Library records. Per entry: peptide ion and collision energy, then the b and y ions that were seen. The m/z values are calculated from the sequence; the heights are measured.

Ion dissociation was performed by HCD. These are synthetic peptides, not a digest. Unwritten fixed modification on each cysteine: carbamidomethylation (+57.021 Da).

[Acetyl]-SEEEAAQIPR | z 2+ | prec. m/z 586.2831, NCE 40
130.050 38 b1
175.119 100 y1
259.092 42 b2
272.172 73 y2
385.256 21 y3
388.135 26 b3
513.314 24 y4
517.178 15 b4
584.352 44 y5
588.215 5 b5
655.389 52 y6
784.431 35 y7
913.474 16 y8

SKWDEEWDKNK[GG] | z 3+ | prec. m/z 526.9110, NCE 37
216.134 100 b2
259.124 2 b4++
261.156 51 y1
323.645 3 b5++
375.199 27 y2
388.167 2 b6++
402.214 35 b3
503.294 23 y3
517.241 35 b4
589.260 4 y8++
618.321 39 y4
646.283 31 b5
659.789 6 b10++
775.326 31 b6
804.400 14 y5
933.442 4 y6
961.405 3 b7
1076.432 6 b8
1177.512 5 y8

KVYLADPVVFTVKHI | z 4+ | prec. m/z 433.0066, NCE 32
132.102 46 y1
228.171 24 b2
269.161 88 y2
347.215 87 y9+++
372.724 21 y6++
391.234 45 b3
397.256 34 y3
422.258 32 y7++
471.792 24 y8++
496.324 16 y4
504.318 100 b4
520.319 61 y9++
575.355 46 b5
577.832 7 y10++
597.372 34 y5
613.351 8 y11++
690.382 24 b6
744.440 54 y6
843.509 43 y7
942.577 8 y8

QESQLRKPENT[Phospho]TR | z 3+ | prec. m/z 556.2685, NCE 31
175.119 26 y1
258.108 19 b2
276.167 100 y2
345.140 10 b3
399.163 17 y6++
541.261 11 y8++
597.803 17 y9++
705.348 53 y11++
742.384 6 b6
769.870 17 y12++
797.319 17 y6
870.479 10 b7

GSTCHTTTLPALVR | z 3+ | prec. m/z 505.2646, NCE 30
145.061 2 b2
175.119 7 y1
274.187 3 y2
278.184 48 y5++
387.271 11 y3
458.309 21 y4
543.198 2 b5
555.361 100 y5
644.246 3 b6
668.445 3 y6
685.366 1 y12++
745.293 2 b7
769.493 2 y7
846.341 10 b8
959.425 5 b9
971.588 2 y9

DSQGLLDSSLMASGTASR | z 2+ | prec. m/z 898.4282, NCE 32
175.119 23 y1
262.151 8 y2
331.125 6 b3
388.146 57 b4
491.257 26 y5
501.230 31 b5
578.289 43 y6
649.326 52 y7
780.367 54 y8
893.451 29 y9
980.483 36 y10
1067.515 60 y11
1182.542 100 y12
1295.626 82 y13
1465.732 11 y15

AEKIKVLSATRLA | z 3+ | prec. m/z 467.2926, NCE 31
201.087 16 b2
266.166 2 y5++
285.684 2 b5++
329.182 5 b3
335.218 8 b6++
359.240 3 y3
366.224 1 y7++
391.760 7 b7++
435.276 1 b8++
442.266 13 b4
460.288 21 y4
479.806 12 y9++
531.325 31 y5
536.348 6 y10++
570.361 6 b5
600.395 25 y11++
618.357 100 y6
655.911 4 b12++
664.917 9 y12++
669.429 9 b6
731.441 34 y7
830.509 17 y8
869.545 1 b8
958.604 6 y9
1071.688 2 y10